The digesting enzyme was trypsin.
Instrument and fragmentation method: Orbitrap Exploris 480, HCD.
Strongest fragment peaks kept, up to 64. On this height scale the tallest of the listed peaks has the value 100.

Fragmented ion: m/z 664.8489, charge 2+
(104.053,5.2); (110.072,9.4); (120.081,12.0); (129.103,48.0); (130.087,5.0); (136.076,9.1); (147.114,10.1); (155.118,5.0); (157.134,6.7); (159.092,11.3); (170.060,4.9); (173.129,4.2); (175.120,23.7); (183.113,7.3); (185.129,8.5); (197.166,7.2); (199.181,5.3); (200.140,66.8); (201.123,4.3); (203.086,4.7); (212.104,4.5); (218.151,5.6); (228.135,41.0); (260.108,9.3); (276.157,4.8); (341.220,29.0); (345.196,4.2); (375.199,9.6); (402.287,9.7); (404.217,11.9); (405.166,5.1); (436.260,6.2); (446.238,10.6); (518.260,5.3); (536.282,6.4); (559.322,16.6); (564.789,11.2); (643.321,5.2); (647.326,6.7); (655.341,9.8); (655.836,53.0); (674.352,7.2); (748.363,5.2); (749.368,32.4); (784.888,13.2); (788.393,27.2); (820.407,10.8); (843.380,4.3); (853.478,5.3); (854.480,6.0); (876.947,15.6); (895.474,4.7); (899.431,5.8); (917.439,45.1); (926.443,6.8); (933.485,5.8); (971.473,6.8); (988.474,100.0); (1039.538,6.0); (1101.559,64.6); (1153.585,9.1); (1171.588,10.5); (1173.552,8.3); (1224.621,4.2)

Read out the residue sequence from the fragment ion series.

At charge 2+, a precursor m/z of 664.8489 gives a neutral mass of 1327.683 Da.

The y ions, taken from the C-terminus, build up from water plus a proton (19.018):
y1 175.120: +156.102 = R
y3 375.199: +200.079 = possibly A + E, or C + P
y4 446.238: +71.039 = A
y5 559.322: +113.084 = L/I
y6 674.352: +115.030 = D
y7 788.393: +114.041 = N
y8 917.439: +129.046 = E
y9 988.474: +71.035 = A
y10 1101.559: +113.085 = L/I
What is left from the last y ion to MH+: 227.13 = possibly A + R, or L/I + N, or Q + V

b ladder as read from the N-terminus, with a proton (1.007) as the base:
b2 228.135: +227.128 = possibly A + R, or L/I + N, or Q + V
b3 341.220: +113.085 = L/I
b? 655.341: +314.121 = possibly Q + W

What the steps support is <227.128>LAENDLA<200.079>R; they leave the rest open. Leu and Ile weigh the same, so both are written L.

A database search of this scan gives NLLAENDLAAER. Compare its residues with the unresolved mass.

227.128: NL, 227.127 by calculation
200.079: AE, 200.080 by calculation
Total: 1327.673 Da calculated, 1327.683 Da from the precursor.

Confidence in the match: 99%
Explained peaks: 157.134 int(LA-CO), 175.120 y(1), 185.129 int(LA), 200.140 a(2), 228.135 b(2), 341.220 b(3), 375.199 y(3), 446.238 y(4), 559.322 y(5), 655.341 b(6), 655.836 parent-H2O^2, 674.352 y(6), 788.393 y(7), 899.431 y(8)-H2O, 917.439 y(8), 988.474 y(9), 1101.559 y(10)